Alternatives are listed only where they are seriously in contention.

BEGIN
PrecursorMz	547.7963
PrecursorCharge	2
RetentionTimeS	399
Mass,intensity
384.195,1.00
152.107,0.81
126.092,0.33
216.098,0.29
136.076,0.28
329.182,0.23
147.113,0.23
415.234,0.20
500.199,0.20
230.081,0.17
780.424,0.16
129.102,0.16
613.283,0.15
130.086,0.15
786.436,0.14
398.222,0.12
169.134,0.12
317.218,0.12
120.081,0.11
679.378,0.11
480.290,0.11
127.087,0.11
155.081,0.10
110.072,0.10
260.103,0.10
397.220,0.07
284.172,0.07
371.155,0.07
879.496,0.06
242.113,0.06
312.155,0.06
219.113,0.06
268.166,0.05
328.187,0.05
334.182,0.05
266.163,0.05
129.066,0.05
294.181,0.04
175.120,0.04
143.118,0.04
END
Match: TNVTGSAK(ac)FK
Probability correct: 0.85
Other candidates: none of these (0.15)
PTMs: acetylation on K8
Theoretical neutral mass: 1093.5768 Da
Precursor mass error: +1.2 ppm
Intensity explained: 30%
Bond coverage: 5 of 9
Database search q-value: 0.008
Protein match: Methionine synthase (metH, P13009)
Protein positions: 363-372
Precursor neutral mass: 1093.578 Da
Residues the ladder does not order: T1-N2, G5-K8
Peak identities: [(120.081, "immonium F"), (126.092, "immonium K(ac)-NH3"), (129.102, "y1-H2O"), (130.086, "y1-NH3"), (143.118, "immonium K(ac)"), (147.113, "y1"), (216.098, "b2"), (294.181, "y2"), (329.182, "int. SAK(ac)"), (679.378, "y6"), (780.424, "y7"), (879.496, "y8")]

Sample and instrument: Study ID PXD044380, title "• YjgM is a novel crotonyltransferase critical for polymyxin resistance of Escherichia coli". The material is from Escherichia coli. enzyme=trypsin. These are HCD spectra acquired on Q Exactive.